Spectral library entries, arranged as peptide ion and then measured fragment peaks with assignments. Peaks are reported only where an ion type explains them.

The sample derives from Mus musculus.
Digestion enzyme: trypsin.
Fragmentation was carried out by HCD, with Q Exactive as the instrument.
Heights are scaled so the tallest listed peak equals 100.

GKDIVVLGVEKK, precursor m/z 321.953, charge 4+
129.103 100 = y1-H2O;
147.113 19 = y1;
186.124 17 = b2;
193.624 11 = y3-H2O++;
243.158 33 = y4-H2O++;
275.209 16 = y2;
283.140 10 = b3-H2O;
301.150 40 = b3;
337.216 18 = y6++;
386.240 34 = y3-H2O;
414.235 50 = b4;
560.343 90 = y5
Estimated probability: 99%